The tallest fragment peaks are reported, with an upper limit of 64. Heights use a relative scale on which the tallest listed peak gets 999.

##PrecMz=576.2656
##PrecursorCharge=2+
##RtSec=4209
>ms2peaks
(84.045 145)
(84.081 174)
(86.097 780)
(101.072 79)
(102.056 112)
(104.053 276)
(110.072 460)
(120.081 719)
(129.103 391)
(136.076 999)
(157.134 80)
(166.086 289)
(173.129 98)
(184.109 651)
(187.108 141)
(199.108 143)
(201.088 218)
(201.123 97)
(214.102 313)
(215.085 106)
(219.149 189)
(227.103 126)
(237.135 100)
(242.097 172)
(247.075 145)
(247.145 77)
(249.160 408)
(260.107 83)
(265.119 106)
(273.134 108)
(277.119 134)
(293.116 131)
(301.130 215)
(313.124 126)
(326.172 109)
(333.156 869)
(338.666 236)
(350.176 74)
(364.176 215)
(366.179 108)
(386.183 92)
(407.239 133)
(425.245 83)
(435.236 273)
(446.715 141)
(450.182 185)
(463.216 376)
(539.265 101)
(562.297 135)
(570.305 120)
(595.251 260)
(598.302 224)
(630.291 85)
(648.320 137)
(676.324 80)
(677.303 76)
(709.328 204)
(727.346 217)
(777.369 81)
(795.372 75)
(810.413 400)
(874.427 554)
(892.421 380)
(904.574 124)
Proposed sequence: QMPTVHYEF
How sure: 0.98
Molecular formula: C53H74N12O15S; Precursor mass error: +4.3 ppm; Matched intensity: 38%; Bonds covered: 4 of 8; Protein: Actin-like protein 6A (ACTL6A, O96019); Position in protein: 281-289; Residues the ladder does not order: Q1-M2, T4-V5, H6-E8
Assignments:
y1 +F 166.086
y4 +HYE 595.251
y6 +TV 795.372
y7 +P 892.421
y7^2+ 446.715
b2 +QM 260.107
y2-18 277.119
b2-18 242.097
b5-18 539.265
b6-18 676.324
b6-17 677.303
b6-18^2+ 338.666
a1 101.072
PTVH internal 435.236
PTVHY internal 598.302
PTVHYE internal 727.346
immonium E-18 84.045
immonium E 102.056
immonium M 104.053
immonium H 110.072
immonium F 120.081
immonium Y 136.076

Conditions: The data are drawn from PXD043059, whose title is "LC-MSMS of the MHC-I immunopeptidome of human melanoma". The biological material was derived from Homo sapiens. Sample details: extract: MHC class I immunoprecipitated peptides. Prep note: protease digestion skipped. The instrument in this experiment was orbitrap.